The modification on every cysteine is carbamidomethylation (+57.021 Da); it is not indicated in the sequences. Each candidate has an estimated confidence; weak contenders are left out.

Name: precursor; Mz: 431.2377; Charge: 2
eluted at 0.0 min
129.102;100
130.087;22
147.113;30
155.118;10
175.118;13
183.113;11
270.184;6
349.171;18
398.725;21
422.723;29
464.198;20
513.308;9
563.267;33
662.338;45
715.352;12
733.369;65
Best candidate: KAVVDSDK, high, 99%
Elemental formula: C36H64N10O14
Precursor error: +0.6 ppm
Explained intensity: 89%
Cleavages seen: 6 of 7
Measured neutral mass: 860.461 Da
Residues whose order the peaks leave open: S6-D7
Identified fragments: 129.10: y1-18 | 733.37: y7 | 662.34: y6 | 563.27: y5 | 147.11: y1 | 422.72: p-17^2 | 130.09: y1-17 | 464.20: y4 | 349.17: y3 | 715.35: b7 | 183.11: b2-17 | 513.31: b5

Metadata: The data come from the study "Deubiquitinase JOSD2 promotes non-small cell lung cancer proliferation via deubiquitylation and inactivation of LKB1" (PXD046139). Species sampled: Homo sapiens. Recorded for this sample: material: cell lysate affinity pull-down. Protein cleavage by trypsin. Instrument: Q Exactive Plus; fragmentation: HCD.